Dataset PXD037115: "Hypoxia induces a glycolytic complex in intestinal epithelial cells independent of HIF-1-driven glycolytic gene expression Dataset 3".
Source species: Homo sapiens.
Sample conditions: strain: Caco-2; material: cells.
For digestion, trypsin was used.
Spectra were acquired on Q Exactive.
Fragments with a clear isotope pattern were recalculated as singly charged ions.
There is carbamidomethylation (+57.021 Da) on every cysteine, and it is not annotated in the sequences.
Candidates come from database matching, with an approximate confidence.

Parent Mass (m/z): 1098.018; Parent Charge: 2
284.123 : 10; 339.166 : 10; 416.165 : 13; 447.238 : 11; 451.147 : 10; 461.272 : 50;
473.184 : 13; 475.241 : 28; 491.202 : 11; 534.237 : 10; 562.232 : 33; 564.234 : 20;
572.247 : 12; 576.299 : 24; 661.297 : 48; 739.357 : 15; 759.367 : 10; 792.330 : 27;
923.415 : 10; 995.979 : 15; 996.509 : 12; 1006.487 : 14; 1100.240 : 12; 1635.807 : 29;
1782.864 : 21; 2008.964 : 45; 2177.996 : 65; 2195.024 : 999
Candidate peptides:
  DAPMFVMGVNHEKYDNSLK - 0.99
Elemental formula: C96H147N25O30S2 | Share of listed intensity explained: 82% | Cleavages seen: 9 of 18 | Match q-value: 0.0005 | Neutral mass: 2194.021 Da | Termini: one end was not made by the enzyme
Identified fragments: 461.272 y4 | 576.299 y5 | 739.357 y6 | 996.509 y8 | 2008.964 y17 | 284.123 b3 | 562.232 b5 | 661.297 b6 | 792.330 b7 | 759.367 y13-NH3^2 | 995.979 y17-H2O^2 | 534.237 a5 | 2195.024 precursor